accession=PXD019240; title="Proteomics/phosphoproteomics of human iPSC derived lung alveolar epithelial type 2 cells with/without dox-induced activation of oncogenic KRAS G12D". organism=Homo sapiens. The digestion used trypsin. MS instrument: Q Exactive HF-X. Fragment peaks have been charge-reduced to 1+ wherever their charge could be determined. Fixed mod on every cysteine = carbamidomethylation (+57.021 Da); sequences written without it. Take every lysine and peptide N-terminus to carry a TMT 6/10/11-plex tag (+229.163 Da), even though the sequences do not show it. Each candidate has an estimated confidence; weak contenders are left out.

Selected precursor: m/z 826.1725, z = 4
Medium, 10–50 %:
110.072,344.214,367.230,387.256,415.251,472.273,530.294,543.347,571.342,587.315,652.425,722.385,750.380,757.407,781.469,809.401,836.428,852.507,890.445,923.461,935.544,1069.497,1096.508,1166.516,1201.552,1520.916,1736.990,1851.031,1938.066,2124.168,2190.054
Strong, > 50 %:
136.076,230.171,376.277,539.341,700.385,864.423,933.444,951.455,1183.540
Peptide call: HYGYNSYSVSNSEKDIM[Oxidation]AEIYK
Confidence: near certain
From protein: Cathepsin B (CTSB, P07858); Residues: 224-245; Taxon: Homo sapiens
Peak labels: H immonium at 110.072, Y immonium at 136.076, cleaved tag at 230.171, b1 at 367.230, y1 at 376.277, b2 at 530.294, y2 at 539.341, b3 at 587.315, y3 at 652.425, a4 at 722.385, b4 at 750.380, y4 at 781.469, a5 at 836.428, y5 at 852.507, b5 at 864.423, a6 at 923.461, b6-H2O at 933.444, y6-CH4SO at 935.544, b6 at 951.455, b7-H2O at 1096.508, b8-H2O at 1183.540, b8 at 1201.552, y9-CH4SO at 1520.916, y11-CH4SO at 1736.990, y12-CH4SO at 1851.031, y13-CH4SO at 1938.066, y15-CH4SO at 2124.168, b15 at 2190.054